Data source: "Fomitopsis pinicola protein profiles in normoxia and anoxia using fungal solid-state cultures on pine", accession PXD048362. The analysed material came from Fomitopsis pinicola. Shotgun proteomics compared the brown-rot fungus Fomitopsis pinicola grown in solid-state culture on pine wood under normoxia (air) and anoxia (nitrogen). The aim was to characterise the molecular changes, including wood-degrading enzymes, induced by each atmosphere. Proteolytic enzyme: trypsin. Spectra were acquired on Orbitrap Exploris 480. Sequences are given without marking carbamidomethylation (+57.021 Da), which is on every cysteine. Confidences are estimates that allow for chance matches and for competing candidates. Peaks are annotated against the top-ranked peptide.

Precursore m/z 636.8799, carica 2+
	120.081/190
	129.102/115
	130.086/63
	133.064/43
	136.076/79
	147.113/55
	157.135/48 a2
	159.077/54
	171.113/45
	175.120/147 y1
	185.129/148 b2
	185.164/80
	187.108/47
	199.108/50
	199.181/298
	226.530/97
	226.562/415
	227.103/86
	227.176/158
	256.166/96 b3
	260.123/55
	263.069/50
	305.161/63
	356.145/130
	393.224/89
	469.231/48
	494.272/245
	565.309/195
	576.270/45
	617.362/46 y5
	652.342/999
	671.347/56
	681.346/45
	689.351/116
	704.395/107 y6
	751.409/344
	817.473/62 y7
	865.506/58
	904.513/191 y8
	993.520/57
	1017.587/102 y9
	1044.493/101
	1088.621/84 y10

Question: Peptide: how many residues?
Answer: Number of residues: 12.

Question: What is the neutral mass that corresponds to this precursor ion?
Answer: First m/z − 1.00728, then × 2: 1271.745 Da.

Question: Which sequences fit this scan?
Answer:
- LAALSLSSLLER | 0.99
Probably mixed in: LIVDM(+15.99)TPEELVSATAFR, 3+, precursor 636.66. Ions: b2 227.18, y3 393.22, y4 494.27, y5 565.31, y6 652.34, b6 689.35, y7 751.41, b9 1044.49